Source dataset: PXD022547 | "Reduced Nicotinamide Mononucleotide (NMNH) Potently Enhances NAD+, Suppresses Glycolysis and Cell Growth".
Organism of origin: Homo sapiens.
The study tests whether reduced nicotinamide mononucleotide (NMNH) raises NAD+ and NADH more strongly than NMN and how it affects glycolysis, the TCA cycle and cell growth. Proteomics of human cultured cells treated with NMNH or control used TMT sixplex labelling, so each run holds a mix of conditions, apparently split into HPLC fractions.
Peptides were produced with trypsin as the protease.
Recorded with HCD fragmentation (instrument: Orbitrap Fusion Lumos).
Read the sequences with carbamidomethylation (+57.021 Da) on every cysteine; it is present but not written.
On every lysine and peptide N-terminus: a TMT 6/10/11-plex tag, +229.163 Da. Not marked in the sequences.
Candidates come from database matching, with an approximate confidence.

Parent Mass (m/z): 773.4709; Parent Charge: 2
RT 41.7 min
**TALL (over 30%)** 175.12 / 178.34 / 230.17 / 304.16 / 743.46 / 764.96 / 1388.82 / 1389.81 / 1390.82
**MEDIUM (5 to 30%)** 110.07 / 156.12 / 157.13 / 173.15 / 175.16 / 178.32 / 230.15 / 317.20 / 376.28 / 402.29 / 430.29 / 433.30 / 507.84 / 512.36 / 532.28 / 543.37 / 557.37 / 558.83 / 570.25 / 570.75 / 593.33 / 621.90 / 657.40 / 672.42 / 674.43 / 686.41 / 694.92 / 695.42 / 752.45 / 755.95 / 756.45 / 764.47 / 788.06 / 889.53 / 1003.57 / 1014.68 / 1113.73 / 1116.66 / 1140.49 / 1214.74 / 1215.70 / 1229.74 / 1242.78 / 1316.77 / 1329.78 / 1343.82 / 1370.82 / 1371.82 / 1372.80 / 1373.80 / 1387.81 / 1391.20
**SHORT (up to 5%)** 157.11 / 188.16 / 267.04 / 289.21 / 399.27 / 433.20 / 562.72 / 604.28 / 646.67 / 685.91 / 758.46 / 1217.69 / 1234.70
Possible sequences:
* SILNKVEER	99%
Formula: C62[13C]8H122N16[15N]2O20 | Monoisotopic mass: 1544.9292 Da | Precursor error: -1.3 ppm | Backbone bonds with an ion: 8 of 8 | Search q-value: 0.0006 | Species: Homo sapiens | Observed mass: 1544.927 Da
Annotation: [(175.12, "y1+"), (304.16, "y2+"), (433.20, "y3+"), (532.28, "y4+"), (889.53, "y5+"), (1003.57, "y6+"), (1116.66, "y7+"), (558.83, "y7++"), (1229.74, "y8+"), (317.20, "b1+"), (430.29, "b2+"), (543.37, "b3+"), (657.40, "b4+"), (1014.68, "b5+"), (507.84, "b5++"), (1113.73, "b6+"), (557.37, "b6++"), (1242.78, "b7+"), (621.90, "b7++"), (1371.82, "b8+"), (686.41, "b8++"), (157.11, "y1-H2O+"), (289.21, "a1+"), (402.29, "a2+"), (1343.82, "a8+"), (764.47, "parent-H2O++"), (764.96, "parent-NH3++"), (230.17, "cleaved tag")]